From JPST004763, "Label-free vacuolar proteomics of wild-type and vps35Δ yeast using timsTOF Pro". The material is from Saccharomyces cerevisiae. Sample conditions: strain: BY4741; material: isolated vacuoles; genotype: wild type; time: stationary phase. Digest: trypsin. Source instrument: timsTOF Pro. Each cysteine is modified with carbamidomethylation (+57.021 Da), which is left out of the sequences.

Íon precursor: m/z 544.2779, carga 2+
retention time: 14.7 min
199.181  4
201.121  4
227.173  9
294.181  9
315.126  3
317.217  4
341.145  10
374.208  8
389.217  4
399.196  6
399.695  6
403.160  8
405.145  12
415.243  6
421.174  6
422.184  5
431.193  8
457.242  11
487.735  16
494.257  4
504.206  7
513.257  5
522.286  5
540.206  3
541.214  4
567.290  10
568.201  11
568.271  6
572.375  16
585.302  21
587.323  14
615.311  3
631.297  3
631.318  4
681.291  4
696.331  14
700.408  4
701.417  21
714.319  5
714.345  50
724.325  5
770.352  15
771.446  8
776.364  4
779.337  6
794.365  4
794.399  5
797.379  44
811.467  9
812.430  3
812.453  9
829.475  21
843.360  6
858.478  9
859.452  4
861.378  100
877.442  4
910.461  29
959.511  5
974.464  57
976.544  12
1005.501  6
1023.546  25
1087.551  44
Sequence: LLM(ox)EQYFK (firm, 99%)
Molecular formula: C51H78N10O14S
Calculated monoisotopic mass: 1086.5420 Da
Mass error: -0.7 ppm
Share of listed intensity explained: 63%
Backbone bonds with an ion: 6 of 7
Species: Saccharomyces cerevisiae
Residues the ladder does not order: F7-K8
Labelled peaks: 294.181 is y2, 457.242 is y3, 585.302 is y4, 714.345 is y5, 861.378 is y6, 431.193 is y6 2+, 974.464 is y7, 487.735 is y7 2+, 227.173 is b2, 374.208 is b3, 631.318 is b5, 794.365 is b6, 567.290 is y4-H2O, 568.271 is y4-NH3, 696.331 is y5-H2O, 797.379 is y6-CH4SO, 843.360 is y6-H2O, 399.196 is y6-CH4SO 2+, 422.184 is y6-H2O 2+, 910.461 is y7-CH4SO, 776.364 is b6-H2O, 877.442 is b7-CH4SO, 199.181 is a2, 1087.551 is p, 403.160 is EQY-H2O internal, 405.145 is M(ox)EQ internal, 421.174 is EQY internal